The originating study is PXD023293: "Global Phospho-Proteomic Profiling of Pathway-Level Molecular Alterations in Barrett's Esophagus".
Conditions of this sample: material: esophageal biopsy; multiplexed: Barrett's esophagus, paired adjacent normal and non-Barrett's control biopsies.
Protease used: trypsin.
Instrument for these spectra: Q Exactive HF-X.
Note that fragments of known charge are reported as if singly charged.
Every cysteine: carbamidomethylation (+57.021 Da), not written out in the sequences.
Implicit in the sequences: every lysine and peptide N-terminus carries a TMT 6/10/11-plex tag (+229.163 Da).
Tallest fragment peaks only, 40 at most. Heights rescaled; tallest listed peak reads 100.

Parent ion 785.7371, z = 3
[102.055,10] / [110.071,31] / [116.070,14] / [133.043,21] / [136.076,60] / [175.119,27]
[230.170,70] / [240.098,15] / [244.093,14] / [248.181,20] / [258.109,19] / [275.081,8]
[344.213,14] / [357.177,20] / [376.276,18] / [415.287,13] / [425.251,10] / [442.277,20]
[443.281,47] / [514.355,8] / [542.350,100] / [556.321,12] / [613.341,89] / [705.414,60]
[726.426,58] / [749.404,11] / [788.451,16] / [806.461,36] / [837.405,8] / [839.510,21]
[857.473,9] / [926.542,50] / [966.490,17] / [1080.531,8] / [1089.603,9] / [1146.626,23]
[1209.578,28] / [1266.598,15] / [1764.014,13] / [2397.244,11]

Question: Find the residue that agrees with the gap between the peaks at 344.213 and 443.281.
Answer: The separation is 99.068, consistent with valine (V) at residue mass 99.068.

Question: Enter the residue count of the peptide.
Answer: 19 residues in total.

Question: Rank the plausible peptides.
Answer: NVVYTCNEGYSLIGNPVAR
Reliability: high, 99%

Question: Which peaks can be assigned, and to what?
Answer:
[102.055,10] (Imm-E) / [110.071,31] (unknown) / [116.070,14] (unknown) / [133.043,21] (Imm-C(cam)) / [136.076,60] (Imm-Y) / [175.119,27] (y1)
[230.170,70] (whole tag) / [240.098,15] (unknown) / [244.093,14] (int. NE) / [248.181,20] (unknown) / [258.109,19] (unknown) / [275.081,8] (int. CN)
[344.213,14] (b1) / [357.177,20] (unknown) / [376.276,18] (unknown) / [415.287,13] (a2) / [425.251,10] (y4-NH3) / [442.277,20] (y4)
[443.281,47] (b2) / [514.355,8] (a3) / [542.350,100] (b3) / [556.321,12] (y5) / [613.341,89] (y6) / [705.414,60] (b4)
[726.426,58] (y7) / [749.404,11] (unknown) / [788.451,16] (b5-H2O) / [806.461,36] (b5) / [837.405,8] (unknown) / [839.510,21] (y8)
[857.473,9] (unknown) / [926.542,50] (y9) / [966.490,17] (b6) / [1080.531,8] (b7) / [1089.603,9] (y10) / [1146.626,23] (y11)
[1209.578,28] (b8) / [1266.598,15] (b9) / [1764.014,13] (unknown) / [2397.244,11] (unknown)

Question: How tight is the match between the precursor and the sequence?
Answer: Error +0.1 ppm vs. calculated m/z 785.7370.

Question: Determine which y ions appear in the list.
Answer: y1, y4, y5, y6, y7, y8, y9, y10 and y11.

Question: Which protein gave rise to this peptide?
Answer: Complement component C7 (C7, P10643), residues 594 to 612.